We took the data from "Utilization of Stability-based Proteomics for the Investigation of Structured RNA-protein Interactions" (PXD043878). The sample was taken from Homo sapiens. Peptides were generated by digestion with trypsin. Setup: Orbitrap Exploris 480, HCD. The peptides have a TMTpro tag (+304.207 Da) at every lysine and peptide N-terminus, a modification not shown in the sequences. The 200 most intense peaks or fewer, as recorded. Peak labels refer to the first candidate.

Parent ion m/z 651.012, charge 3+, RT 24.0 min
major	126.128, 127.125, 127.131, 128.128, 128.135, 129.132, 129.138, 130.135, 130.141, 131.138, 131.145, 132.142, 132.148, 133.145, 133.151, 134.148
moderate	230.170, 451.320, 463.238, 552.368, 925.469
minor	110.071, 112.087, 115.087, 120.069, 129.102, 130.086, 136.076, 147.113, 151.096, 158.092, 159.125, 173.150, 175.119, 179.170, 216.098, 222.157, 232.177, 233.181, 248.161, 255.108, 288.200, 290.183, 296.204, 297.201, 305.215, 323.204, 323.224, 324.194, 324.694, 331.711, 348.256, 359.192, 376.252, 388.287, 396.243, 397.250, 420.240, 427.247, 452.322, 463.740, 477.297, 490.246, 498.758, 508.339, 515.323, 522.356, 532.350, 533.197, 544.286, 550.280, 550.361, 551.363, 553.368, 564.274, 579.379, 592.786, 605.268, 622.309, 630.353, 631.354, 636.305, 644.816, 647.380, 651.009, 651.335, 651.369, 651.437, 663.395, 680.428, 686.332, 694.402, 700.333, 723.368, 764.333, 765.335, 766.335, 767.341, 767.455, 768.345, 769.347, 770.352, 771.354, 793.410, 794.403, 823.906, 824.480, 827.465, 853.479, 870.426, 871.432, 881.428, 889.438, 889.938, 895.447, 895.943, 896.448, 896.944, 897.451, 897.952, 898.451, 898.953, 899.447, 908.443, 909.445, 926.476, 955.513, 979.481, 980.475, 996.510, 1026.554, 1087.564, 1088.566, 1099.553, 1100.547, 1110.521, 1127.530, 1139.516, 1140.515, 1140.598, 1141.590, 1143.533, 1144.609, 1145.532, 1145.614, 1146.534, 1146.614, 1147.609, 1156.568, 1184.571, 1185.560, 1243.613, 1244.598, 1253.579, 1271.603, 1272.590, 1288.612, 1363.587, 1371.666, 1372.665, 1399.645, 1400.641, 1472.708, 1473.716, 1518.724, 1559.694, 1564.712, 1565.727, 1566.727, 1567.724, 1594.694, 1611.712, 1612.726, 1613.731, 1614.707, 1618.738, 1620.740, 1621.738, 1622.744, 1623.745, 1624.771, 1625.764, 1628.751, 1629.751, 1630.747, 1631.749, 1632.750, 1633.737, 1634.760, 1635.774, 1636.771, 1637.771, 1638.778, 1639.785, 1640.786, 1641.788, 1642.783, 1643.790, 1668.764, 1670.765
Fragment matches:
y1 451.320
y2 552.368
y3 680.428
y4 767.455
y5 824.480
y6 955.513
y7 1026.554
y8 1141.590
b1 376.252
b2 532.350
b3 647.380
b3^2+ 324.194
b5 925.469
b5^2+ 463.238
b6 996.510
b6^2+ 498.758
b7^2+ 564.274
b8 1184.571
b8^2+ 592.786
b9 1271.603
b9^2+ 636.305
b10 1399.645
b10^2+ 700.333
y3-NH3 663.395
y3-H2O^2+ 331.711
b2-NH3 515.323
b3-NH3 630.353
b4-NH3 793.410
b5-NH3 908.443
b6-NH3 979.481
b6-NH3^2+ 490.246
b7-NH3 1110.521
b9-H2O 1253.579
a1 348.256
a8 1156.568
a9 1243.613
a10 1371.666
prec^3+ 651.009
int SQ 216.098
imm. R-NH3 112.087
imm. Y 136.076
tag ion 305.215
reporter 126.128
reporter 127.125
reporter 127.131
reporter 128.128
reporter 128.135
reporter 129.132
reporter 129.138
reporter 130.135
reporter 130.141
reporter 131.138
reporter 131.145
reporter 132.142
reporter 132.148
reporter 133.145
reporter 133.151
reporter 134.148
b3^2+ 13C 324.694
y1 13C 452.322
b5^2+ 13C 463.740
y2 13C 553.368
b3-NH3 13C 631.354
b5-NH3 13C 909.445
b5 13C 926.476
a10 13C 1372.665
b10 13C 1400.641
Putative IDs: {"ARDYDAMGSQTK": "99%"}
Calculated mass: 1950.0126 Da
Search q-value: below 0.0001
Protein: RuvB-like 2 (RUVBL2, Q9Y230)
Position in protein: 212-223
Species: Homo sapiens